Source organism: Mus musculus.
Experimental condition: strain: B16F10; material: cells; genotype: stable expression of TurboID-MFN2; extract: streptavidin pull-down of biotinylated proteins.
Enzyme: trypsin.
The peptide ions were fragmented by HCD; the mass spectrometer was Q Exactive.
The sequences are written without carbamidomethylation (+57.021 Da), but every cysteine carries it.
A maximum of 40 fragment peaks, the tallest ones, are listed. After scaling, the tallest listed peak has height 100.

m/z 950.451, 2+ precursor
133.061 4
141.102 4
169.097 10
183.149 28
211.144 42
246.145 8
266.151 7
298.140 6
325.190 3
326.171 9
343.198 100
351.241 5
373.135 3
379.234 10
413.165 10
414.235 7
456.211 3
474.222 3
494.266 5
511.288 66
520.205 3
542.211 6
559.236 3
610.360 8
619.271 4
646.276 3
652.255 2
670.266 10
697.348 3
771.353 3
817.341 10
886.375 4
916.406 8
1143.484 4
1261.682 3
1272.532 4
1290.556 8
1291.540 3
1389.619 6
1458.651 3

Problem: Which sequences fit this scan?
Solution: LSDASPAEDEQFVPAPLN [almost certain]

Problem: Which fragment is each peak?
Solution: 343.198 [y3], 511.288 [y5], 211.144 [int PL], 183.149 [int PL-CO], 670.266 [int PAEDEQ], 413.165 [int PAED], 169.097 [int PA], 379.234 [int PAPL], 326.171 [y3-NH3], 610.360 [y6], 246.145 [y2], 1290.556 [b12], 266.151 [int PAP], 414.235 [y4], 298.140 [b3-H2O], 1389.619 [b13], 542.211 [int PAEDE], 494.266 [y5-NH3], 1272.532 [b12-H2O], 1143.484 [b11], 886.375 [b9], 133.061 [y1], 141.102 [int PA-CO], 520.205 [int DEQF], 474.222 [b5], 771.353 [b8], 456.211 [b5-H2O], 373.135 [int DEQ], 325.190 [y3-H2O]

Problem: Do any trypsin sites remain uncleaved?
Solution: Missed sites: 0.

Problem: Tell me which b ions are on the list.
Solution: b5, b8, b9, b11, b12 and b13.